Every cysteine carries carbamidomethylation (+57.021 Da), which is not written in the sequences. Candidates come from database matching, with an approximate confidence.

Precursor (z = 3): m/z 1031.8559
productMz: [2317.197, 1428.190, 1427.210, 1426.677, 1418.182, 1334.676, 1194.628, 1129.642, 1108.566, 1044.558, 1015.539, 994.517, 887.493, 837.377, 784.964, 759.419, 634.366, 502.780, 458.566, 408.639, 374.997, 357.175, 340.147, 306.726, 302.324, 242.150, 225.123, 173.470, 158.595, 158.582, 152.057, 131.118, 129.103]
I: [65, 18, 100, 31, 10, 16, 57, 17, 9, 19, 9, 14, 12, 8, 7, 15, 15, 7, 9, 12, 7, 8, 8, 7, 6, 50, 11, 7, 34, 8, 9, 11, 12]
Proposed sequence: IQDADYATEVSNMSKAQIIQQAGNSVLAK
Confidence: high, 90%
Cleavages seen: 8 of 28
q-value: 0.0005
From protein: Flagellin (fliC, P04949)
Position in protein: 456-484
Order not shown by the fragments: I1-Q2, A4-Y6, T8-V10, S11-S14, K15-I19, Q21-K29
Fragment matches:
y1-H2O 129.10
b2-NH3 225.12
b2 242.15
b3-NH3 340.15
b3 357.18
y15^2 784.96
y9 887.49
y19^2 994.52
y10 1015.54
y23^2 1194.63
y27-NH3^2 1418.18
y22 2317.20

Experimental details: Biological source: Escherichia coli. The digest was prepared with trypsin. Spectrometer: Q Exactive Plus. Charge deconvolution was applied to those fragments whose charge was readable.